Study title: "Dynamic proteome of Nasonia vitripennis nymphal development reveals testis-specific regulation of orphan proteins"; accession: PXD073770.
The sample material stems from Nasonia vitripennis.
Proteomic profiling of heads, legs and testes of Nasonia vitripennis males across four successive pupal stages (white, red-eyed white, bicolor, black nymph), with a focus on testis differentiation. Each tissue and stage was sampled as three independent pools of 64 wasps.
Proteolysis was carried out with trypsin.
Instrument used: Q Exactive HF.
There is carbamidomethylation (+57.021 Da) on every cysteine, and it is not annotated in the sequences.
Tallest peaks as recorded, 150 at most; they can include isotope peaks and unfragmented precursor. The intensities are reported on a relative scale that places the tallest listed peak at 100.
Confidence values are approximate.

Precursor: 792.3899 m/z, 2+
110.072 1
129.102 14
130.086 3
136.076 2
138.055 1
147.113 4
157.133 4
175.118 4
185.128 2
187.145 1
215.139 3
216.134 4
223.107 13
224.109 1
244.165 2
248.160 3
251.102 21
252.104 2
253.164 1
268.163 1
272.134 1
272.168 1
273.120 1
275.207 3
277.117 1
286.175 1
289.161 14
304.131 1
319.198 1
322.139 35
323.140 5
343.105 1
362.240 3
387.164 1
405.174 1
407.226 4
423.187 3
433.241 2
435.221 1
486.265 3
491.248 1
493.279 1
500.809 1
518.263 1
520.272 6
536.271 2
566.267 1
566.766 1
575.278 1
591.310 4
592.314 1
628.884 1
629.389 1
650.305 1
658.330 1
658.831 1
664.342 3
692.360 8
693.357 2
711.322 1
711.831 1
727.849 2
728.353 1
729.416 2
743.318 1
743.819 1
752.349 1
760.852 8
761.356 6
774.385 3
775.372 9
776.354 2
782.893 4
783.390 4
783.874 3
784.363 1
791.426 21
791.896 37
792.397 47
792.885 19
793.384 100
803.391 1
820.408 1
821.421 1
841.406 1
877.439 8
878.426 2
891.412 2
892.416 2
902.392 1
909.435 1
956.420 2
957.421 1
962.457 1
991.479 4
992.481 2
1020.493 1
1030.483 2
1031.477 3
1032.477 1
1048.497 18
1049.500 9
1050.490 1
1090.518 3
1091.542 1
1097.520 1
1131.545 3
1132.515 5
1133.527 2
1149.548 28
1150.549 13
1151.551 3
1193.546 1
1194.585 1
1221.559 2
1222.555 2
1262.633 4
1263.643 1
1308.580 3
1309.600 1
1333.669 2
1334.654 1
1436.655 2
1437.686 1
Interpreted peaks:
* 147.113 = y1
* 248.160 = y2
* 319.198 = y3
* 433.241 = y4
* 520.272 = y5
* 591.310 = y6
* 692.360 = y7
* 820.408 = y8
* 877.439 = y9
* 991.479 = y10
* 1048.497 = y11
* 1149.548 = y12
* 575.278 = y12++
* 1262.633 = y13
* 1333.669 = y14
* 251.102 = b2
* 322.139 = b3
* 435.221 = b4
* 536.271 = b5
* 129.102 = y1-H2O
* 130.086 = y1-NH3
* 803.391 = y8-NH3
* 1030.483 = y11-H2O
* 1031.477 = y11-NH3
* 1131.545 = y12-H2O
* 1132.515 = y12-NH3
* 566.267 = y12-H2O++
* 566.766 = y12-NH3++
* 658.330 = y14-H2O++
* 658.831 = y14-NH3++
* 304.131 = b3-H2O
* 518.263 = b5-H2O
* 223.107 = a2
* 407.226 = a4
* 783.874 = p-NH3++
* 157.133 = int AI-CO
* 185.128 = int AI
* 187.145 = int IT-CO
* 215.139 = int IT
* 268.163 = int AIT-H2O
* 273.120 = int TGN
* 286.175 = int AIT
* 136.076 = Y immonium
* 224.109 = a2 13C
* 252.104 = b2 13C
* 323.140 = b3 13C
* 592.314 = y6 13C
* 992.481 = y10 13C
* 1032.477 = y11-NH3 13C
* 1049.500 = y11 13C
* 1133.527 = y12-NH3 13C
* 1150.549 = y12 13C
* 1151.551 = y12 13C2
* 1263.643 = y13 13C
Sequences that fit:
1. SYAITGNGQTASNATK [almost certain]
Modifications: none
Monoisotopic mass: 1582.7587 Da
Cleavages seen: 14 of 15
Precursor neutral mass: 1582.765 Da